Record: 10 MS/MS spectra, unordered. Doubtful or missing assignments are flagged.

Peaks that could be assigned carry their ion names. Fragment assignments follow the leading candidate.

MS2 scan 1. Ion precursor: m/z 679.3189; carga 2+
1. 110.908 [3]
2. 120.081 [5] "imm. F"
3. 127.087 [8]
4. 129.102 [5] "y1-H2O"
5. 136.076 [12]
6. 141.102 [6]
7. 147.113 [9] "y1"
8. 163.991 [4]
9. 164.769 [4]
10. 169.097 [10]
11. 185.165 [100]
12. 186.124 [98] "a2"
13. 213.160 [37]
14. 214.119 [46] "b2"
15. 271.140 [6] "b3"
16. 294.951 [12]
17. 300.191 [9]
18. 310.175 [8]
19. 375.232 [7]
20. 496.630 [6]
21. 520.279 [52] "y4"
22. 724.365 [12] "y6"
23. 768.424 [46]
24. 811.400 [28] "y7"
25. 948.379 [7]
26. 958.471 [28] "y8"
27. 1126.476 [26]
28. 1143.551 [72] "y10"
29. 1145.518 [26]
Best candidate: NVGQFSGFPFEK as its M+1 isotope, good, 85%; or anything else, speculative, 15%
Molecular formula: C64H89N15O18; Stretches of unproven order: N1-V2, G7-F8, P9-E11

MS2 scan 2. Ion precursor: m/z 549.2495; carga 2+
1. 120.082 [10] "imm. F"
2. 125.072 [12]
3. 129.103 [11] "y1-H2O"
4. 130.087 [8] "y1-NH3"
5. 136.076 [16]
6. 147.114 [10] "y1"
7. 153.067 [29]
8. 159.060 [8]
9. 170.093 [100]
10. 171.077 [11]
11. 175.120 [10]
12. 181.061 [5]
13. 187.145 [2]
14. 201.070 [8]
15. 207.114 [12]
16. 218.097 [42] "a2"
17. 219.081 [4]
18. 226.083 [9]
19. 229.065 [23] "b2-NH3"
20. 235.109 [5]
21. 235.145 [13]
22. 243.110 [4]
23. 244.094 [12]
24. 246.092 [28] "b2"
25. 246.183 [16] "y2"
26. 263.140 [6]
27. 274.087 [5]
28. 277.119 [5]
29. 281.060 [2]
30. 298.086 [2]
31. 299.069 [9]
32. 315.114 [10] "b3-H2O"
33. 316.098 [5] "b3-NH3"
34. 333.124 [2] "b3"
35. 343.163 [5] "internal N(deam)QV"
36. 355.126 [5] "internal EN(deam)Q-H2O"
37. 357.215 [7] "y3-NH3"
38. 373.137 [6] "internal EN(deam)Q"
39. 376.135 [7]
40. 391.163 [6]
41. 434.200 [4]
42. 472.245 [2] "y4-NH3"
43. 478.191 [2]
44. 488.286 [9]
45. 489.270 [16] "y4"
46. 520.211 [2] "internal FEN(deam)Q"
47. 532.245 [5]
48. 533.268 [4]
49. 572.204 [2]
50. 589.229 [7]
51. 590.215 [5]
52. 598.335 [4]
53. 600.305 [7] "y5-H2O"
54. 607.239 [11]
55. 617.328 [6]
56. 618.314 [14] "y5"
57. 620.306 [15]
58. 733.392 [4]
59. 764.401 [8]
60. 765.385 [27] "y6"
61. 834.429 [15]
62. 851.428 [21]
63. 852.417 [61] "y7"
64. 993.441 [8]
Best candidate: NMSFEN(deam)QVK, tentative, 55%; or NMSFENQ(deam)VK, speculative, 35%
The peaks do not settle the modification site.

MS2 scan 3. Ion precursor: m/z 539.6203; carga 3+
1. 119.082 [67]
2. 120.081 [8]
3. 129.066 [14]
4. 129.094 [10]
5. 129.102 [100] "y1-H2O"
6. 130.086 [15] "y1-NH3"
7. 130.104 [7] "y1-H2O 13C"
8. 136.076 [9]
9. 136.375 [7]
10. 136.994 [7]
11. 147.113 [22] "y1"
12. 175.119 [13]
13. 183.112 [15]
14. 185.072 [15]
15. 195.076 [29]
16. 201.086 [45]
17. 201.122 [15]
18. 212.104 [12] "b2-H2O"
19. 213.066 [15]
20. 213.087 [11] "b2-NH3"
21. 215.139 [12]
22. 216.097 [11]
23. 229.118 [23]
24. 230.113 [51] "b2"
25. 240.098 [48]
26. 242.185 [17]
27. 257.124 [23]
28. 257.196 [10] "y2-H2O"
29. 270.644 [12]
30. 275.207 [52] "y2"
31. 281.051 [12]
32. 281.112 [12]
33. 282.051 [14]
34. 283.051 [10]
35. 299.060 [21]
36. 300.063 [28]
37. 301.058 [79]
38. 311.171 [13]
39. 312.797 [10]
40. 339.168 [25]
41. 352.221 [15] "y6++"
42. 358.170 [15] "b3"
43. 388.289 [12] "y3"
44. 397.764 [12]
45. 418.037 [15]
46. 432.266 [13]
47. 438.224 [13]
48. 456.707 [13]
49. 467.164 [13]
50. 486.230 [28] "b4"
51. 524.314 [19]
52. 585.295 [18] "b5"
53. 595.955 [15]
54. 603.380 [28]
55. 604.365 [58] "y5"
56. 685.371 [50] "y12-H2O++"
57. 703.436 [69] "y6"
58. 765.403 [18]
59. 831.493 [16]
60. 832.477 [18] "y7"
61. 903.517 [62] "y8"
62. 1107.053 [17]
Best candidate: TQQQVEAEVTN(deam)IKK, firm, 99%
Molecular formula: C68H117N19O26; Error: -1.6 ppm; Stretches of unproven order: T1-Q2, T10-N11

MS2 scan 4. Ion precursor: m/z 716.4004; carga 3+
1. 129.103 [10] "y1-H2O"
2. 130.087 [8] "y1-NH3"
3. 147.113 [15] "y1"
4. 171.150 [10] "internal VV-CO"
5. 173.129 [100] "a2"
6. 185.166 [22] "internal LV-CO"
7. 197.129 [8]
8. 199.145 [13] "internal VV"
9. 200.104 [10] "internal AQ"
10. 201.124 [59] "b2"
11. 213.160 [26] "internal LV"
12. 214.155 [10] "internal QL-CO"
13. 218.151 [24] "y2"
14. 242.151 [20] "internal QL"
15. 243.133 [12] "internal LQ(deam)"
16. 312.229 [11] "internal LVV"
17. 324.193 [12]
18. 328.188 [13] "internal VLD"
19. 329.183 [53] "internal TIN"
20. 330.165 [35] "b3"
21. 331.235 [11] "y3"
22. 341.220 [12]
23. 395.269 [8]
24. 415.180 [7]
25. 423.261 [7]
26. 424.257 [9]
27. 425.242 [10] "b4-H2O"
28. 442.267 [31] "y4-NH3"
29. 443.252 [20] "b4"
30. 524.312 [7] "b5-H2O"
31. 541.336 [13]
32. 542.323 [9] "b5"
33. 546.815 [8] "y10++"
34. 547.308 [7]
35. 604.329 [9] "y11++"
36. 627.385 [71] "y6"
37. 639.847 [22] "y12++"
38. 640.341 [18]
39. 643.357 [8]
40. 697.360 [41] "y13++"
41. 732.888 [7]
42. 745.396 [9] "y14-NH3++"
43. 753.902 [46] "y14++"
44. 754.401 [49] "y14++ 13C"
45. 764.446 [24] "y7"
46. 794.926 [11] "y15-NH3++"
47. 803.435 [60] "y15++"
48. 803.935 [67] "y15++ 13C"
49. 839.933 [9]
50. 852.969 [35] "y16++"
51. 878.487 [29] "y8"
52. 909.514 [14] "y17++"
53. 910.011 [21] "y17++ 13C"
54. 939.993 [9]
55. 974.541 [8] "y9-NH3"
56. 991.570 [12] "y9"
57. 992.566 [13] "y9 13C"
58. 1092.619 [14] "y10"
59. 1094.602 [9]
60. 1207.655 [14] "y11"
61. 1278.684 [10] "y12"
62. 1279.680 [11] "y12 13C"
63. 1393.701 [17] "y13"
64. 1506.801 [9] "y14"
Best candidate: SLQ(deam)LVVLDADTINHPAQLAK, fair, 70%; or SLQLVVLDADTINHPAQLAK as its M+1 isotope, speculative, 25%
A deamidated peptide is hard to tell from a heavier isotope of the unmodified one.

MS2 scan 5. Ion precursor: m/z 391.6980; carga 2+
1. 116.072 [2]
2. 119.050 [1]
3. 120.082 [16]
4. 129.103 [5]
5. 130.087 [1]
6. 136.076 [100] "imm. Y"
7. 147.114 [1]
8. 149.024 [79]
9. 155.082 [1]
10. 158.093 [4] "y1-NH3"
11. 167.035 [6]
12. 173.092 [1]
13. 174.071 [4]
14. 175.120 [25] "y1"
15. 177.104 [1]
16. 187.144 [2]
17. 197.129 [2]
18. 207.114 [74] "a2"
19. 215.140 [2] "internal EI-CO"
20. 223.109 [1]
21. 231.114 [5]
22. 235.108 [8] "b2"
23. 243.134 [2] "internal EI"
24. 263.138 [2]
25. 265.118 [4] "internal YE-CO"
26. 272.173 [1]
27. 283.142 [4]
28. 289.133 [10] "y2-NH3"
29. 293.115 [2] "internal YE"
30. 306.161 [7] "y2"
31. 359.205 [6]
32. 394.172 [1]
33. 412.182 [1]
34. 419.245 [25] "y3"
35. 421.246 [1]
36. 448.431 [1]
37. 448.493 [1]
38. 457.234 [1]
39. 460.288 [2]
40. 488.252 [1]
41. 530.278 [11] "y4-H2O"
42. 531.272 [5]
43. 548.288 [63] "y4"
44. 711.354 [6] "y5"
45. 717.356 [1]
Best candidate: AYEIMR, firm, 99%
Molecular formula: C34H55N9O10S; Error: +2.8 ppm; Stretches of unproven order: none

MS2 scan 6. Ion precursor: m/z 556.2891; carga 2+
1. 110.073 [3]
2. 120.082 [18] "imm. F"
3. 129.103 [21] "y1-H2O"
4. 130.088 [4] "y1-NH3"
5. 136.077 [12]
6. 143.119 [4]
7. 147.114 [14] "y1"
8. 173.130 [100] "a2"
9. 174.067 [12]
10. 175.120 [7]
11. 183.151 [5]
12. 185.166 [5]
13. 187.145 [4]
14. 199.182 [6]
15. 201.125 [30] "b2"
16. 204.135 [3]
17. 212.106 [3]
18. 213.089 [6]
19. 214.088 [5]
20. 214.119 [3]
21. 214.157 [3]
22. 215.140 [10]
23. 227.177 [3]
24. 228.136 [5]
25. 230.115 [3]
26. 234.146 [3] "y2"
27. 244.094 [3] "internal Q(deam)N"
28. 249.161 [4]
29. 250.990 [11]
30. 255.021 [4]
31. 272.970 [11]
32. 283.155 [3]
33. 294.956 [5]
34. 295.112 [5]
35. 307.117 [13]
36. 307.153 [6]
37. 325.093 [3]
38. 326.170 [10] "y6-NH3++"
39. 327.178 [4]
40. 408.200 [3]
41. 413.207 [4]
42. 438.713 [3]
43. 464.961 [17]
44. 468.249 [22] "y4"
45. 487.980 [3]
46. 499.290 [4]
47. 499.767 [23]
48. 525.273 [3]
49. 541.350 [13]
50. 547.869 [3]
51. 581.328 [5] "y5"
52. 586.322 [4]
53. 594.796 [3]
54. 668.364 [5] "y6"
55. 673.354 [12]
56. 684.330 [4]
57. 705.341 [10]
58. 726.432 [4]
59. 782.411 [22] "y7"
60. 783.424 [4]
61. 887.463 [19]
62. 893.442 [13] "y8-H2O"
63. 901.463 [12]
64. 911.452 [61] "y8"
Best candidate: SIQ(deam)NSISFSK, firm, 99%
Molecular formula: C48H78N12O18; Error: +7.1 ppm; Stretches of unproven order: S1-I2, S7-F8

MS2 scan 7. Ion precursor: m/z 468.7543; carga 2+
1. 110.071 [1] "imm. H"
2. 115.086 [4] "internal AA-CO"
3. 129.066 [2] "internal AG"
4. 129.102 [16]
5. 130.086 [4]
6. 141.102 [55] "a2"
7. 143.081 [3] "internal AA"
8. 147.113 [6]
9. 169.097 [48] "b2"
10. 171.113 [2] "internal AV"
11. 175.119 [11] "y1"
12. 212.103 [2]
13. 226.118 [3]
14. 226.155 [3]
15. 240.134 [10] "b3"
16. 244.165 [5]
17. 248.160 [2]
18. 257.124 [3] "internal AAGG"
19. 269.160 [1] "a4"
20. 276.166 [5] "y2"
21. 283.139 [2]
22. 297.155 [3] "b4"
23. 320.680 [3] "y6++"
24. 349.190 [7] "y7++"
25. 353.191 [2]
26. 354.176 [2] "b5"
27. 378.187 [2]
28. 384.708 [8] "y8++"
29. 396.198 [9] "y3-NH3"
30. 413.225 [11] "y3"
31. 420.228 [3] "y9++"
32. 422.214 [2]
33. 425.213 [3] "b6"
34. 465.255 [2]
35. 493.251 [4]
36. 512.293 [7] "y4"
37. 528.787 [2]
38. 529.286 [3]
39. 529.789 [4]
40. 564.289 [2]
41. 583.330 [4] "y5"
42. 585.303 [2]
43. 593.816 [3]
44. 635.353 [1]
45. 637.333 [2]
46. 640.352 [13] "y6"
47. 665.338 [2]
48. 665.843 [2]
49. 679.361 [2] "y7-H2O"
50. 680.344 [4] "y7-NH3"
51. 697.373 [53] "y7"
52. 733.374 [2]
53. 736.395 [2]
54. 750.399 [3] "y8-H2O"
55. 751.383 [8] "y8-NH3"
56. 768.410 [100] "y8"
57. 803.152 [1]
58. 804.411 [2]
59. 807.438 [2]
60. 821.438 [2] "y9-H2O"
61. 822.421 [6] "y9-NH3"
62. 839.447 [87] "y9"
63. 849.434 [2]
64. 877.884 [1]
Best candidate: PAAGGAVHTR, firm, 99%
Molecular formula: C39H65N15O12; Error: +0.4 ppm; Stretches of unproven order: none

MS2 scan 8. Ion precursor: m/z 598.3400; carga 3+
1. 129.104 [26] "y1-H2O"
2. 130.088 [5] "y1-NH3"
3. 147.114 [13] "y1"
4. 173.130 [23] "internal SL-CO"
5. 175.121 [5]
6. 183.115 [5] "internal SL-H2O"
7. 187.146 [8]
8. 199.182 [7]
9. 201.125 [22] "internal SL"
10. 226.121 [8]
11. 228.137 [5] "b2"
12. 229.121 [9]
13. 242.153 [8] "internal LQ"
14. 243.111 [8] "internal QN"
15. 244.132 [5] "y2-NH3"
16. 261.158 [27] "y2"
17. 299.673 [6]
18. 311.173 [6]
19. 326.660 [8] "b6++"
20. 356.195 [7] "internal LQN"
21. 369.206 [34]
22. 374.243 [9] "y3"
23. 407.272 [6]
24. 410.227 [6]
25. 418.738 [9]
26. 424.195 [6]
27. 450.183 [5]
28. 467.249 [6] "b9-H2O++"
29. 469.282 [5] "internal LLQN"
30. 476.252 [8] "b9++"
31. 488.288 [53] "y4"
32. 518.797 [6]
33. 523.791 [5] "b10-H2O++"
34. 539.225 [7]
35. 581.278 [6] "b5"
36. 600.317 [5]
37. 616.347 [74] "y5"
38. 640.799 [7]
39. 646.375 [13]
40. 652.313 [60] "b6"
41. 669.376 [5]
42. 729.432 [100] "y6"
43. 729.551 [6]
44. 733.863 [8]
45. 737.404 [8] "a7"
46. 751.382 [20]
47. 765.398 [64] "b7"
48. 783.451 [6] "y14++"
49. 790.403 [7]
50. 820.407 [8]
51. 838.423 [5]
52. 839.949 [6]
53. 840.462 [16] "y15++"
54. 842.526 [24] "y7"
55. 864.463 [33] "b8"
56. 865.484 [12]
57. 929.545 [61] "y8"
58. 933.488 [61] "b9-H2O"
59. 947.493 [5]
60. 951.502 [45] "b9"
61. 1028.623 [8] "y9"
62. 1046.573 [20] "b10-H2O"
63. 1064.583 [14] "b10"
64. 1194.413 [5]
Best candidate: INN(deam)THALVSLLQNLNK, tentative, 60%; or IN(deam)NTHALVSLLQNLNK, tentative, 40%
The peaks do not settle the modification site.

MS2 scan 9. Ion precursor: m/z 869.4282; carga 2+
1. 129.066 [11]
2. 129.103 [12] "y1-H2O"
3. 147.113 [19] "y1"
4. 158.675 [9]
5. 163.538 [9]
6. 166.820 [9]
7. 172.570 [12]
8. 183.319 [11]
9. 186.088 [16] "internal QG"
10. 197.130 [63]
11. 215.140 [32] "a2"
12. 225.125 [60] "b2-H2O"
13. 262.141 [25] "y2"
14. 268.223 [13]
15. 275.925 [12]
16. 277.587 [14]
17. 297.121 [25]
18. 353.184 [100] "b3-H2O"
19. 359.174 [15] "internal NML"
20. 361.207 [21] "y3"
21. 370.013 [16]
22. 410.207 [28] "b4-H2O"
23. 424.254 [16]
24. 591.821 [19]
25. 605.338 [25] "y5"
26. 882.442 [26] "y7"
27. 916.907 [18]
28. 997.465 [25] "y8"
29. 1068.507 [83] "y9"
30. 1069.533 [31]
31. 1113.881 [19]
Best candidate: ELQGQ(deam)LADYNMLVDK, fair, 65%; or ELQGQLADYNMLVDK as its M+1 isotope, speculative, 30%
A deamidated peptide is hard to tell from a heavier isotope of the unmodified one.

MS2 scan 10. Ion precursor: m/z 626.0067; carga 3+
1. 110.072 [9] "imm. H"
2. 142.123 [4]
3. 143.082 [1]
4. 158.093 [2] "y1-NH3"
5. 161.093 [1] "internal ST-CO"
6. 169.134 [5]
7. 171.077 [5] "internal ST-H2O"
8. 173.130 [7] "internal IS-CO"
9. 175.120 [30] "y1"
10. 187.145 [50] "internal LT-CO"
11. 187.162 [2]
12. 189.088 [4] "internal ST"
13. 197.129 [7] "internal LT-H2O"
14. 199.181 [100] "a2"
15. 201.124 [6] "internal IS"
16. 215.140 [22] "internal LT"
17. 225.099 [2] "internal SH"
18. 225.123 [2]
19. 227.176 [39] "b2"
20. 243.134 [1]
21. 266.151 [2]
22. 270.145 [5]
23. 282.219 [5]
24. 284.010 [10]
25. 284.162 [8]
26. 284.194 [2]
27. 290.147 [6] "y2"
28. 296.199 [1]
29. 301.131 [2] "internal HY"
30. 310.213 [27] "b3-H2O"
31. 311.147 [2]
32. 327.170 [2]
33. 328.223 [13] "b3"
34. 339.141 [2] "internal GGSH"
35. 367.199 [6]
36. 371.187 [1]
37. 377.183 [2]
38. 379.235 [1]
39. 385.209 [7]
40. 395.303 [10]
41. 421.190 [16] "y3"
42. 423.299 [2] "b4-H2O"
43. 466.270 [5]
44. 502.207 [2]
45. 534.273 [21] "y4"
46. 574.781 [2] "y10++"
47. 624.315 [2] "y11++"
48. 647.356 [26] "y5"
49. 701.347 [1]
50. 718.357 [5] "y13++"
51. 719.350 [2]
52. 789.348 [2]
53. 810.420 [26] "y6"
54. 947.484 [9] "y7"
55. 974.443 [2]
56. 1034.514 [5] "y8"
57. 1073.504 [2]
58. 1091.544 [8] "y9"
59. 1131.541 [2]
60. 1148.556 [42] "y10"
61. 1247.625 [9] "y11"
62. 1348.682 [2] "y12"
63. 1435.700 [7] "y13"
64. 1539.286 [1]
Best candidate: ILTISTVGGSHYLLMDR, firm, 99%
Molecular formula: C83H138N22O25S; Error: +3.1 ppm; Stretches of unproven order: none

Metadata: Sample source (organism): Homo sapiens. The protease used was trypsin. Acquired with HCD fragmentation.